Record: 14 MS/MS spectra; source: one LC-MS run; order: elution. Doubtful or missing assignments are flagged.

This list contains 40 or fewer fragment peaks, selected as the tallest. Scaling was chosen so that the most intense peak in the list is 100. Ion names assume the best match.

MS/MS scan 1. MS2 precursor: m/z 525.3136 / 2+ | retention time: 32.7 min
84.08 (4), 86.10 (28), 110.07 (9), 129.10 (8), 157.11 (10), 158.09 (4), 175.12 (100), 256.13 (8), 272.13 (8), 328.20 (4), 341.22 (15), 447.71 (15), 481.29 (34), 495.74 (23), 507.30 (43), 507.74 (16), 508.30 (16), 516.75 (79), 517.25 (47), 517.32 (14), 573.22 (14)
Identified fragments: none made
Candidates, best first: not identified

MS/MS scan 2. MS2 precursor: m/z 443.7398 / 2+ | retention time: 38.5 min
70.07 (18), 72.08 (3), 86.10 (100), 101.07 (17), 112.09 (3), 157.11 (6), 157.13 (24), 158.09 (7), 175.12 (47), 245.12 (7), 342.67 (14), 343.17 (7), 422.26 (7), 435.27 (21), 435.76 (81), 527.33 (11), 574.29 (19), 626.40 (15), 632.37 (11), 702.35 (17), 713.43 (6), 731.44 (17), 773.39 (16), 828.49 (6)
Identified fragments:
mz,ion
86.10,immonium L/I
101.07,immonium Q
112.09,immonium R-NH3
157.11,y1-H2O
157.13,a2
158.09,y1-NH3
175.12,y1
342.67,y6-H2O 2+
343.17,y6-NH3 2+
574.29,y5
702.35,y6
773.39,y7
Candidates, best first:
1. IAQGDNLR (fairly confident)

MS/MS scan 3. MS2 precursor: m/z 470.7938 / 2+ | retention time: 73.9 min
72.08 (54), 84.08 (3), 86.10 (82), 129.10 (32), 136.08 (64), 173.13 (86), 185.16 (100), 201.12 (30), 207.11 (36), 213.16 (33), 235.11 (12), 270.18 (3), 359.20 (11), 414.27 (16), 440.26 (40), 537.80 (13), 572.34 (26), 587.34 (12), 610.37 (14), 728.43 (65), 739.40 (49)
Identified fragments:
mz,ion
72.08,immonium V
84.08,immonium K-NH3
86.10,immonium L/I
129.10,y1-H2O
185.16,a2
201.12,y2-NH3
213.16,b2
270.18,b3
414.27,y4
572.34,y6
728.43,y8
Candidates, best first:
1. LVGVASPVAK (leaning)

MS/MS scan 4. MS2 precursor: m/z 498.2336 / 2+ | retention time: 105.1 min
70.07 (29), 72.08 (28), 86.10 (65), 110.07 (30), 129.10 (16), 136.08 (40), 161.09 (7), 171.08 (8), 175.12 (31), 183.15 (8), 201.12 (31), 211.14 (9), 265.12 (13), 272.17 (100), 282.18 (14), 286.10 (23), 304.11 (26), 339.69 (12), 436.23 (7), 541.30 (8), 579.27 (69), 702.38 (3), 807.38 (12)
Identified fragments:
mz,ion
70.07,immonium P
86.10,immonium L/I
161.09,a2
171.08,b2-H2O
175.12,y1
183.15,IP-CO internal
211.14,IP internal
286.10,b3-H2O
304.11,b3
579.27,y4
807.38,y6
Candidates, best first:
1. STDIPC(cam)FR (leaning)

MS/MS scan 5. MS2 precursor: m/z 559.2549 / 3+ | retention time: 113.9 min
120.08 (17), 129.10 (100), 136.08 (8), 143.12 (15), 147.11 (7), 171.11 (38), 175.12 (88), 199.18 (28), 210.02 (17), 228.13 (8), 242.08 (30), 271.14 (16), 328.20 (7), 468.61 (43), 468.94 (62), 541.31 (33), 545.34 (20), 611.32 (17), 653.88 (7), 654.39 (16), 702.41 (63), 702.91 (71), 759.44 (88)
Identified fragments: none made
Candidates, best first: unknown

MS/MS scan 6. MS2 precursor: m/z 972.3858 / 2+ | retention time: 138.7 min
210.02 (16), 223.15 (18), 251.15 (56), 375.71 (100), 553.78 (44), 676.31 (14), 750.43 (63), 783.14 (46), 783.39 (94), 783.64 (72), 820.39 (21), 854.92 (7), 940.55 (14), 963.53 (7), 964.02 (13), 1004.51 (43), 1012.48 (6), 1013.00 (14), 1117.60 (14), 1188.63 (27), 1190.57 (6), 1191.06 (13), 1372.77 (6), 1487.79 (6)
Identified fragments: none made
Candidates, best first: unidentified

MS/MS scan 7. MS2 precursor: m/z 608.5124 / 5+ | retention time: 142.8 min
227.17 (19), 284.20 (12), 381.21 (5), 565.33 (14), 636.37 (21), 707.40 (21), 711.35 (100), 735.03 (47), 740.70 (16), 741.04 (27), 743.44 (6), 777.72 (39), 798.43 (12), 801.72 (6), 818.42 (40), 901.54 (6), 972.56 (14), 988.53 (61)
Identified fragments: none made
Candidates, best first: unidentified

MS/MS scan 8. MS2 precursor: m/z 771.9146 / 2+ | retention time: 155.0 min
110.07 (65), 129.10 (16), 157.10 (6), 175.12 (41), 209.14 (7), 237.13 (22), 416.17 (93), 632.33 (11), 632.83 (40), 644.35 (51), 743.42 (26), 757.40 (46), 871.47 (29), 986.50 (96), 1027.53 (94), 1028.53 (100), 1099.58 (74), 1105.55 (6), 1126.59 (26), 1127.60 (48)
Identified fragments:
mz,ion
129.10,a2
157.10,b2
175.12,y1
644.35,y5
743.42,y6
871.47,y7
986.50,y8
1099.58,y9
Candidates, best first:
1. GVSSLLDQVNQQVR (confident)
Looks chimeric with: MFHVGNVPVWAER, charge 2, m/z 771.39; its peaks: b3 416.17, y6 757.40, y9 1027.53, y10 1126.59

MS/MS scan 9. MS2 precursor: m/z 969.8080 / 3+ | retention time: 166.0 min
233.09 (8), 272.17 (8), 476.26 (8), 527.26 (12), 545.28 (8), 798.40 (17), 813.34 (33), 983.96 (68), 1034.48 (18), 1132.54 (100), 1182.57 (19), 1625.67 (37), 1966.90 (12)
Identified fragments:
mz,ion
233.09,b2
527.26,b6-H2O
545.28,b6
983.96,y19 2+
1034.48,y20 2+
1132.54,y22 2+
1966.90,y19
Candidates, best first:
1. TMIAAGVPVTPGTEGNVADIHEALSEGDR (tentative)

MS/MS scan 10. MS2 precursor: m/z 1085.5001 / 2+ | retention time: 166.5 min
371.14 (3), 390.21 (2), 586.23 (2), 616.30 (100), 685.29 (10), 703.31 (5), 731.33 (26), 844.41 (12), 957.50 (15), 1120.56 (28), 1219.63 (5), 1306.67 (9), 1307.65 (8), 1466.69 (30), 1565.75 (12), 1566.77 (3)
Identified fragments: none made
Candidates, best first: unidentified

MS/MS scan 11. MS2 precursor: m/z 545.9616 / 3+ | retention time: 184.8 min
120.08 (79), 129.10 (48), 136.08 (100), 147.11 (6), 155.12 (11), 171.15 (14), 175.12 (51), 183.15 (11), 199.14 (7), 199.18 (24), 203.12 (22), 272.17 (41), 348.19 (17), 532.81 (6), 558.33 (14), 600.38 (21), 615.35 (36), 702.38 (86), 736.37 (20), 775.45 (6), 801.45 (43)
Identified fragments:
mz,ion
129.10,y1-H2O
136.08,immonium Y
147.11,y1
171.15,VV-CO internal
199.14,VV internal
348.19,y4
558.33,y6
615.35,y7
702.38,y8
736.37,b6
801.45,y9
Candidates, best first:
1. YSQLMLVVSGPLGSGK (fairly confident)

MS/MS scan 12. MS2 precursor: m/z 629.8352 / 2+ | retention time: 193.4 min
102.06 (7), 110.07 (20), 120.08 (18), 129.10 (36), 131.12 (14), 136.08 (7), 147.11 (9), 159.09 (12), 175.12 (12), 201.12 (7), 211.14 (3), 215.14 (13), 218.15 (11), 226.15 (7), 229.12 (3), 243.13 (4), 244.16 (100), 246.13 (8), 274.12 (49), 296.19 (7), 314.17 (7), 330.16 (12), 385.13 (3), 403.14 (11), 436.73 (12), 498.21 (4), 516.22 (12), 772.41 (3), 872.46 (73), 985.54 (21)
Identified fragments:
mz,ion
175.12,y1
246.13,a2
436.73,y7 2+
872.46,y7
985.54,y8
Candidates, best first:
1. LC(cam)LPLC(cam)DVLR (tentative)

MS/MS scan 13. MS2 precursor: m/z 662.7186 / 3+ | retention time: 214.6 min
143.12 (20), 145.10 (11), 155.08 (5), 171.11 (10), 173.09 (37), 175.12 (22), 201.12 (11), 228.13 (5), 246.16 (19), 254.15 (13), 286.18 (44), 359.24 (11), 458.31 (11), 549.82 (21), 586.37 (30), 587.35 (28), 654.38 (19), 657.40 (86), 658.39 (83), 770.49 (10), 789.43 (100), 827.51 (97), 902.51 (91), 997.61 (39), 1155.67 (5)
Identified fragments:
mz,ion
175.12,y1
458.31,y4
549.82,y9 2+
657.40,y11 2+
770.49,y13 2+
Candidates, best first:
1. APFMLLKSVWQARAVIR (leaning)

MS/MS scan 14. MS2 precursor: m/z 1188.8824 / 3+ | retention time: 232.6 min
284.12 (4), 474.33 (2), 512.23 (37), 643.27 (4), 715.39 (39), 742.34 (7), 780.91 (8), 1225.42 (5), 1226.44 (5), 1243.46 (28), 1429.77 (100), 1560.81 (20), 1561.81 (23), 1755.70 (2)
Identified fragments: none made
Candidates, best first: unassigned

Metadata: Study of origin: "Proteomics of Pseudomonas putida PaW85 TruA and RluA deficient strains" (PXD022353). Source species: Pseudomonas putida KT2440. Sample details: strain: PaW85 (KT2440 isogenic); material: whole cells; genotype: rluA deletion; medium: M9 glucose + casamino acids; time: mid-log phase. The digesting enzyme was trypsin. Acquisition was done on LTQ Orbitrap XL.